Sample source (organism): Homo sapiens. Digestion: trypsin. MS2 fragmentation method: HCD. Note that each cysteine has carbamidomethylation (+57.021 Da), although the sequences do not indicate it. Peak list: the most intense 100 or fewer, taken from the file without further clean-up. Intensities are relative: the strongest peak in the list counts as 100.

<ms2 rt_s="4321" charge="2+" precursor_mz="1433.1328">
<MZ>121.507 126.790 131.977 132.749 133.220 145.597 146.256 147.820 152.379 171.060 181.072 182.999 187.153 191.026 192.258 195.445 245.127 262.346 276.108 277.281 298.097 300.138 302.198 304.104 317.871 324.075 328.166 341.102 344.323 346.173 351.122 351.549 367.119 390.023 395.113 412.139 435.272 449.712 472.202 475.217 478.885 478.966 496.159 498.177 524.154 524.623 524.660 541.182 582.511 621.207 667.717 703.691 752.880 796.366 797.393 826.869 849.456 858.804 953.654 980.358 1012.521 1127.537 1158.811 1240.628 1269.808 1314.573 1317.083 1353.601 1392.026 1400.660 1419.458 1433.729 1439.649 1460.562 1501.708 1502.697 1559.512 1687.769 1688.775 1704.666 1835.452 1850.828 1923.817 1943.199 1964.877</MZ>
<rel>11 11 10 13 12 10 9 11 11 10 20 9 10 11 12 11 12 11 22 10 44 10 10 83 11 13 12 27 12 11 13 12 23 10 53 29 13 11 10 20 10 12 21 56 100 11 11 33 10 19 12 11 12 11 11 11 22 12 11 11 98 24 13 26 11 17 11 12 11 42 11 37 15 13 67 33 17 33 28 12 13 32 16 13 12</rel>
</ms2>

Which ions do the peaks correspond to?
- 435.27: y3 +LFR
- 849.46: y7
- 1012.52: y8 +Y
- 1127.54: y9 +D
- 1240.63: y10 +I
- 1400.66: y11 +C
- 1501.71: y12 +T
- 181.07: b1 +(carb)-H
- 341.10: b2 +C
- 412.14: b3 +A
- 541.18: b4 +E
- 328.17: internal PFT-H2O
- 346.17: internal PFT
- 475.22: internal EPFT

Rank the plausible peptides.
* (carb)-HCAEPFTEYWTCIDYTGQQLFR | 0.99

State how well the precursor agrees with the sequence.
The calculated m/z is 1433.1234, so the error is +6.5 ppm.

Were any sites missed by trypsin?
None present.

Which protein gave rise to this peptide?
NADH dehydrogenase [ubiquinone] 1 alpha subcomplex subunit 8 (NDUFA8, P51970), residues 77 to 98.

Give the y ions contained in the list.
y3, y7, y8, y9, y10, y11 and y12.